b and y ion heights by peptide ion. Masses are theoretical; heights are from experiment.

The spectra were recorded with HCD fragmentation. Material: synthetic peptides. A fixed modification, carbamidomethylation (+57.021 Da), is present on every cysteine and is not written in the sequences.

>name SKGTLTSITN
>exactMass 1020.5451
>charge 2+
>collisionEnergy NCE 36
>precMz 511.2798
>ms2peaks
133.061:999 <y1>, 216.134:95 <b2>, 234.108:647 <y2>, 273.156:21 <b3>, 374.203:52 <b4>, 487.287:77 <b5>, 535.272:21 <y5>, 588.335:69 <b6>
675.367:201 <b7>, 788.451:77 <b8>, 889.499:16 <b9>

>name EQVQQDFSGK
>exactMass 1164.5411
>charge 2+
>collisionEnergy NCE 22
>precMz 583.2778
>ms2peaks
147.113:51 <y1>, 204.134:229 <y2>, 258.108:426 <b2>, 291.166:386 <y3>, 357.177:139 <b3>, 405.193:264 <y7++>, 438.235:214 <y4>, 454.727:489 <y8++>
485.235:36 <b4>, 518.757:59 <y9++>, 553.262:554 <y5>, 613.294:27 <b5>, 681.320:879 <y6>, 728.321:21 <b6>, 809.379:999 <y7>, 875.389:26 <b7>
908.447:791 <y8>, 962.421:20 <b8>, 1019.443:11 <b9>

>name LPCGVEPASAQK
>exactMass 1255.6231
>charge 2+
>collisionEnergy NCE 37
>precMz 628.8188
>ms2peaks
147.113:455 <y1>, 211.144:189 <b2>, 275.171:164 <y2>, 346.208:82 <y3>, 371.175:127 <b3>, 428.196:83 <b4>, 433.241:212 <y4>, 504.278:93 <y5>
523.750:119 <y10++>, 572.277:502 <y11++>, 601.330:999 <y6>, 656.307:195 <b6>, 730.373:380 <y7>, 829.441:153 <y8>, 886.463:526 <y9>, 1046.494:389 <y10>

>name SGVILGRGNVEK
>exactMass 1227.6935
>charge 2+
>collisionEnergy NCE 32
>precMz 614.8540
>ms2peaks
145.061:63 <b2>, 147.113:442 <y1>, 244.129:999 <b3>, 276.155:258 <y2>, 357.213:382 <b4>, 375.224:64 <y3>, 380.209:10 <y7++>, 427.746:43 <b9++>
436.751:132 <y8++>, 470.297:66 <b5>, 477.280:20 <b10++>, 489.267:11 <y4>, 493.293:478 <y9++>, 541.801:14 <b11++>, 542.827:185 <y10++>, 546.288:72 <y5>
571.338:119 <y11++>, 683.420:55 <b7>, 702.389:39 <y6>, 740.441:15 <b8>, 759.411:780 <y7>, 854.484:335 <b9>, 872.495:948 <y8>, 953.553:343 <b10>
985.579:551 <y9>, 1082.595:570 <b11>, 1084.647:38 <y10>, 1141.669:8 <y11>

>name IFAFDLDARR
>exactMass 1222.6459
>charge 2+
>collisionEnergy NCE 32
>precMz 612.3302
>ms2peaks
175.119:641 <y1>, 261.160:999 <b2>, 315.688:989 <y5++>, 331.220:24 <y2>, 332.197:490 <b3>, 373.201:81 <y6++>, 402.257:628 <y3>, 446.735:213 <y7++>
479.265:33 <b4>, 482.254:556 <y8++>, 517.284:114 <y4>, 555.788:997 <y9++>, 594.292:191 <b5>, 630.368:346 <y5>, 707.376:17 <b6>, 745.395:156 <y6>
822.403:70 <b7>, 892.464:124 <y7>, 963.501:221 <y8>, 1049.542:189 <b9>, 1110.569:56 <y9>

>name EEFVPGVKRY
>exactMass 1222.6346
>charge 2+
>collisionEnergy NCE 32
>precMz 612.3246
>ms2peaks
182.081:3 <y1>, 259.092:333 <b2>, 311.687:5 <y5++>, 338.182:13 <y2>, 360.214:210 <y6++>, 406.161:186 <b3>, 409.748:24 <y7++>, 466.277:20 <y3>
483.282:11 <y8++>, 505.229:9 <b4>, 521.788:5 <b9++>, 547.803:6 <y9++>, 565.346:11 <y4>, 622.367:63 <y5>, 719.420:999 <y6>, 818.488:75 <y7>
965.557:74 <y8>, 1094.599:4 <y9>

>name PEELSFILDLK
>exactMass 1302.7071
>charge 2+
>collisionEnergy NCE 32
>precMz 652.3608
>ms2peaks
147.113:323 <y1>, 227.103:986 <b2>, 260.197:677 <y2>, 356.145:999 <b3>, 375.224:300 <y3>, 469.229:295 <b4>, 488.308:311 <y4>, 556.261:101 <b5>
601.392:189 <y5>, 703.330:163 <b6>, 748.460:244 <y6>, 816.414:90 <b7>, 835.492:607 <y7>, 929.498:37 <b8>, 948.576:326 <y8>, 1044.525:96 <b9>
1077.619:624 <y9>, 1206.662:373 <y10>

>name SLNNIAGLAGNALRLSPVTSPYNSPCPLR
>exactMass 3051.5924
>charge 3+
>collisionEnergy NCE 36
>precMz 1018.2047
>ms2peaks
175.119:273 <y1>, 201.123:328 <b2>, 288.203:14 <y2>, 315.166:195 <b3>, 385.256:125 <y3>, 429.209:369 <b4>, 542.293:195 <b5>, 545.286:22 <y4>
552.269:23 <y9++>, 613.330:23 <b6>, 642.339:224 <y5>, 670.352:27 <b7>, 729.371:135 <y6>, 744.369:12 <y13++>, 783.436:58 <b8>, 783.442:58 <b16++>
843.414:104 <y7>, 844.427:34 <y15++>, 922.478:52 <y16++>, 979.020:40 <y17++>, 1006.477:37 <y8>, 1014.538:65 <y18++>, 1071.560:56 <y19++>, 1096.575:12 <b12>
1100.071:282 <y20++>, 1103.530:338 <y9>, 1135.589:363 <y21++>, 1190.562:156 <y10>, 1192.131:92 <y22++>, 1206.138:39 <b24++>, 1220.642:496 <y23++>, 1256.161:999 <y24++>
1291.610:154 <y11>, 1312.703:122 <y25++>, 1365.760:25 <b14>, 1369.724:59 <y26++>, 1390.678:38 <y12>, 1426.745:31 <y27++>, 1487.731:275 <y13>, 1565.876:17 <b16>
1574.763:118 <y14>, 1687.847:79 <y15>

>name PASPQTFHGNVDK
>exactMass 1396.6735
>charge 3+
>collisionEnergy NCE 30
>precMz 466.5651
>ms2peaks
147.113:307 <y1>, 169.097:416 <b2>, 256.129:270 <b3>, 262.140:165 <y2>, 335.169:180 <y6++>, 361.208:16 <y3>, 408.704:27 <y7++>, 459.227:31 <y8++>
475.251:32 <y4>, 481.241:29 <b5>, 519.244:24 <b10++>, 532.273:281 <y5>, 568.778:20 <b11++>, 571.783:999 <y10++>, 582.288:22 <b6>, 615.299:473 <y11++>
626.291:90 <b12++>, 650.818:181 <y12++>, 669.331:316 <y6>, 816.400:151 <y7>, 917.448:310 <y8>, 1045.506:85 <y9>, 1142.559:65 <y10>

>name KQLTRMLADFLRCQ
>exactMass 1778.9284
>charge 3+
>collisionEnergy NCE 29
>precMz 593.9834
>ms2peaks
147.076:164 <y1>, 257.161:30 <b2>, 307.107:32 <y2>, 314.200:18 <b5++>, 362.184:12 <y5++>, 370.245:18 <b3>, 379.721:14 <b6++>, 436.263:51 <b7++>
463.208:49 <y3>, 471.781:63 <b8++>, 529.295:119 <b9++>, 576.292:80 <y4>, 602.829:32 <b10++>, 655.329:11 <y10++>, 659.371:18 <b11++>, 705.853:147 <y11++>
723.361:182 <y5>, 737.422:21 <b12++>, 762.395:750 <y12++>, 817.437:74 <b13++>, 826.424:999 <y13++>, 838.388:77 <y6>, 909.425:82 <y7>, 942.555:9 <b8>
1022.509:17 <y8>, 1057.582:9 <b9>, 1153.549:6 <y9>

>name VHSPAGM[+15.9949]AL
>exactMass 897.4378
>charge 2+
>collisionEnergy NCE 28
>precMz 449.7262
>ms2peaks
132.102:531 <y1>, 203.139:679 <y2>, 237.135:267 <b2>, 275.143:65 <b6++>, 324.167:182 <b3>, 348.660:773 <b7++>, 350.174:27 <y3>, 384.179:127 <b8++>
407.196:18 <y4>, 492.257:85 <b5>, 549.278:614 <b6>, 575.286:41 <y6>, 662.318:41 <y7>, 696.313:999 <b7>, 767.350:659 <b8>

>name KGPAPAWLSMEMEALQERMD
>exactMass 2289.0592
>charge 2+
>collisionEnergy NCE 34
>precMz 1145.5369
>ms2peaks
186.124:227 <b2>, 354.214:999 <b4>, 421.186:373 <y3>, 522.303:334 <b6>, 550.229:223 <y4>, 678.288:877 <y5>, 708.383:400 <b7>, 791.372:245 <y6>
821.467:275 <b8>, 862.409:573 <y7>, 968.934:291 <y16++>, 991.451:302 <y8>, 1013.498:144 <b18++>, 1081.489:187 <y19++>, 1122.492:311 <y9>, 1251.534:405 <y10>
1382.575:157 <y11>, 1469.607:609 <y12>, 1582.691:173 <y13>

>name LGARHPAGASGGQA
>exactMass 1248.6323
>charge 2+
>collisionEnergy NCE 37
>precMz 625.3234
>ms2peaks
171.113:57 <b2>, 218.114:156 <y2>, 242.150:8 <b3>, 275.135:62 <y3>, 332.156:31 <y4>, 352.204:198 <b7++>, 380.714:609 <b8++>, 398.251:740 <b4>
416.233:459 <b9++>, 419.188:54 <y5>, 459.749:228 <b10++>, 488.260:199 <b11++>, 516.770:322 <b12++>, 535.310:999 <b5>, 547.247:33 <y7>, 580.800:106 <b13++>
618.284:12 <y8>, 632.363:50 <b6>, 703.400:375 <b7>, 715.337:114 <y9>, 760.421:258 <b8>, 831.458:329 <b9>, 918.490:102 <b10>, 975.512:159 <b11>
1008.497:14 <y11>, 1032.533:460 <b12>, 1136.556:48 <y13>